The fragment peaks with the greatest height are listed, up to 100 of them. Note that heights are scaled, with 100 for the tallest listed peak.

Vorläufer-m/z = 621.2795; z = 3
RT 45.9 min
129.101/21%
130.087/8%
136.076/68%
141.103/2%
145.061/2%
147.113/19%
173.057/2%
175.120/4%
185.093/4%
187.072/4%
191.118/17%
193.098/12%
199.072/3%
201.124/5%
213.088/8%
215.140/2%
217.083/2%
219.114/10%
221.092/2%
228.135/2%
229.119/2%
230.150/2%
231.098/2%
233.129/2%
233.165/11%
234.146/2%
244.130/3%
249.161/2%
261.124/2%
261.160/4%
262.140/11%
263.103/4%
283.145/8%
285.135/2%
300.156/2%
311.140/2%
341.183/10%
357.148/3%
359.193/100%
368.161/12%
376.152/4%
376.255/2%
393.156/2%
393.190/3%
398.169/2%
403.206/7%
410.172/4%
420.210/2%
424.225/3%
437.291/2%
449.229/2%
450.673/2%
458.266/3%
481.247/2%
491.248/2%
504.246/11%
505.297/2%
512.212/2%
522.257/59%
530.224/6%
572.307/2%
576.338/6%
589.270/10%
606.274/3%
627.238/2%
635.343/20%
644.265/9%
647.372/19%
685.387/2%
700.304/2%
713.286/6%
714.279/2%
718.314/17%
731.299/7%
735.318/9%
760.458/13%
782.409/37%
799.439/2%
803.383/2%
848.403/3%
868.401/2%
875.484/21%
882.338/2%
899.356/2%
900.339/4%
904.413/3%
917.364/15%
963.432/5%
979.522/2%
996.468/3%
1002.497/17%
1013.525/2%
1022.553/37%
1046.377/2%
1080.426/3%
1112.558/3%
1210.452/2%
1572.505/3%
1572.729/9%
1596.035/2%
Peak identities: y1 at 147.113 | y2 at 262.140 | y3 at 359.193 | y4 at 522.257 | y5 at 635.343 | y6 at 782.409 | y8 at 1002.497 | b2 at 173.057 | b5 at 530.224 | b6 at 644.265 | b7 at 731.299 | b9 at 917.364 | b10 at 1080.426 | y1-NH3 at 130.087 | y2-H2O at 244.130 | y3-H2O at 341.183 | y4-H2O at 504.246 | b4-H2O at 398.169 | b5-H2O at 512.212 | b6-NH3 at 627.238 | b7-H2O at 713.286 | b7-H2O²⁺ at 357.148 | b9-H2O at 899.356 | b9-NH3 at 900.339 | b9-NH3²⁺ at 450.673 | a2 at 145.061 | internal PD-CO at 185.093 | internal EG at 187.072 | internal GY-CO at 193.098 | internal SE-H2O at 199.072 | internal PD at 213.088 | internal SE at 217.083 | internal GY at 221.092 | internal YP-CO at 233.129 | internal FI-CO at 233.165 | internal YP at 261.124 | internal FI at 261.160 | internal YF-CO at 283.145 | internal YF at 311.140 | internal GYF at 368.161 | internal YPD at 376.152 | internal YFI at 424.225 | internal GYFI at 481.247 | immonium Y at 136.076
ID: DGDKNNSEGYFIYPDK [firm]
Chemical formula: C82H116N20O30
Share of listed intensity explained: 63%
Bond coverage: 12 of 15
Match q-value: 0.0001
From protein: Mannosylglycerate hydrolase MGH1-like glycoside hydrolase domain-containing protein (FUT82_09345, A0A0B7GWX5)
Neutral mass: 1860.817 Da

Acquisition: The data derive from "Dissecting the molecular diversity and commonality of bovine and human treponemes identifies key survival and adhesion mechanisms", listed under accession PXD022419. Recorded for this sample: organism: Treponema phagedenis; material: cell pellet. Digested with trypsin. Which instrument? Q Exactive.